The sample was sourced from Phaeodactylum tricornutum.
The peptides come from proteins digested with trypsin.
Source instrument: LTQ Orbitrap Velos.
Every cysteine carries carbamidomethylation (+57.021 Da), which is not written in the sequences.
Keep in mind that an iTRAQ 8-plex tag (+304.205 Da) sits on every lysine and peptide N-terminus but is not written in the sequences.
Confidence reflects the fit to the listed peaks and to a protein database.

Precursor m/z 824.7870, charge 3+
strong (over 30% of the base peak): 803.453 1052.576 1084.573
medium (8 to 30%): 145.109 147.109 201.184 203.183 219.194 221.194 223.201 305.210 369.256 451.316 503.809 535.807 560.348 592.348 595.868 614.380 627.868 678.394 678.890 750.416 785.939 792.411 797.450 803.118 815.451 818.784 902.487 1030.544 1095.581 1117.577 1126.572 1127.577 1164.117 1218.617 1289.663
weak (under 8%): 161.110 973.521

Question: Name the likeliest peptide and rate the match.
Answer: KM[Oxidation]GELATSGASSNYK (confident, 99%)

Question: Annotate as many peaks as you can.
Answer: 305.210 -> cleaved tag, 369.256 -> b1^2+, 451.316 -> y1, 535.807 -> b4^2+, 592.348 -> b5^2+, 614.380 -> y2, 627.868 -> b6^2+, 678.394 -> b7^2+, 678.890 -> b7^2+ iso1, 750.416 -> b9^2+, 785.939 -> b10^2+, 797.450 -> y4-H2O, 803.453 -> prec-CH4SO^3+, 815.451 -> y4, 818.784 -> prec-H2O^3+, 902.487 -> y5, 973.521 -> y6, 1030.544 -> y7, 1117.577 -> y8, 1218.617 -> y9, 1289.663 -> y10

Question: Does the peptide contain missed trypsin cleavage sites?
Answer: Cleavage was missed after K1, for a total of 1.

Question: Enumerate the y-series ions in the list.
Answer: y1, y2, y4, y5, y6, y7, y8, y9 and y10.

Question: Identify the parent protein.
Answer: Heat shock protein Hsp70 (HSP70F, B7GE61), residues 47 to 61.